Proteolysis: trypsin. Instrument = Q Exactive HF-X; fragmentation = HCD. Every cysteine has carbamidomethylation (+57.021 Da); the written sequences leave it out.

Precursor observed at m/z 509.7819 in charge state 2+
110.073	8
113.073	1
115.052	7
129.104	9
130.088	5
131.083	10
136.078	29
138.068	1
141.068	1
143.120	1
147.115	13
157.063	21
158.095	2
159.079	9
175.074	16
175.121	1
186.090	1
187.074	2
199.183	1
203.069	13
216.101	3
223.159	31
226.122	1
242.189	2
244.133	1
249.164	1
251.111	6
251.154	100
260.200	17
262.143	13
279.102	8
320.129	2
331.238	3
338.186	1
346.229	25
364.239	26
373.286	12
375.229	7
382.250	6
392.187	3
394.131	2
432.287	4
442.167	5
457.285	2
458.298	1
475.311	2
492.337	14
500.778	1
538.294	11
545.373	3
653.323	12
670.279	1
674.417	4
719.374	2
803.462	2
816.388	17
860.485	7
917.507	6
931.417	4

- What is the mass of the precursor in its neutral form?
  1017.549 Da. Working: subtract the proton mass 1.00728 from the m/z, then multiply by 2.

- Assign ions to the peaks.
  147.115 is y1+ +K, 260.200 is y2+ +L, 331.238 is y3+ +A, 432.287 is y4+ +T, 545.373 is y5+ +L, 674.417 is y6+ +E, 803.462 is y7+ +E, 860.485 is y8+ +G, 917.507 is y9+ +G, 159.079 is b2+ +TG, 216.101 is b3+ +G, 129.104 is y1-H2O+, 130.088 is y1-NH3+, 242.189 is y2-H2O+, 141.068 is b2-H2O+, 131.083 is a2+, 500.778 is parent-H2O++

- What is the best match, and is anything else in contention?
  {"TGGEELTALK": "confident"}
Probably co-isolated: SDYDYLDK/2 at m/z 509.73, with 203.069 is b2+, 262.143 is y2+, 375.229 is y3+, 538.294 is y4+, 653.323 is y5+, 816.388 is y6+, 931.417 is y7+